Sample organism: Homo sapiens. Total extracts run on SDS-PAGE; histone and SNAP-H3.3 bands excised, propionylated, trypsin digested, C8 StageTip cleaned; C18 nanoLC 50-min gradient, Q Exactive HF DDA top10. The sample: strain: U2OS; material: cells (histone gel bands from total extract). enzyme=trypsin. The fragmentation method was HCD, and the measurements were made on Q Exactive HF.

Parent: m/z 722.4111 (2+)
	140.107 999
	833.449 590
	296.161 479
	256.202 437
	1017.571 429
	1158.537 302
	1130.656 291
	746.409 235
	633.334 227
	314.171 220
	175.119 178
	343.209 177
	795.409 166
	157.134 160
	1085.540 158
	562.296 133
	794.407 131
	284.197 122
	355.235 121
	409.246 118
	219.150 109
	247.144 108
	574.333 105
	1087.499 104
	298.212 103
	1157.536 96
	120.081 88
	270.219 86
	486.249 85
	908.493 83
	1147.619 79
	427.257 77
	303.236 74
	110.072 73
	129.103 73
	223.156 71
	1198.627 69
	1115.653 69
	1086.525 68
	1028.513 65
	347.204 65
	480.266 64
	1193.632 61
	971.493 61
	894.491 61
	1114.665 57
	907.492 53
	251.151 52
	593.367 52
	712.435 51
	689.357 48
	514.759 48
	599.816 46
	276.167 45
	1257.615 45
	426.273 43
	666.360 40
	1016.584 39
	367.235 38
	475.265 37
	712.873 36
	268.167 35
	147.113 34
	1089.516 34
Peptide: EK[Propionyl]IK[Propionyl]SLASQATR, probability 90%
Precursor error: -1.1 ppm; Intensity explained: 35%; Bonds covered: 9 of 11; Protein match: ADP-ribosylation factor GTPase-activating protein 3 (ARFGAP3, Q9NP61); Precursor neutral mass: 1442.808 Da; Residues the ladder does not order: E1-K2, S5-L6
Annotated peaks: 175.119 -> y1 | 276.167 -> y2 | 347.204 -> y3 | 475.265 -> y4 | 562.296 -> y5 | 633.334 -> y6 | 833.449 -> y8 | 1017.571 -> y9 | 1130.656 -> y10 | 314.171 -> b2 | 427.257 -> b3 | 296.161 -> b2-H2O | 409.246 -> b3-H2O | 593.367 -> b4-H2O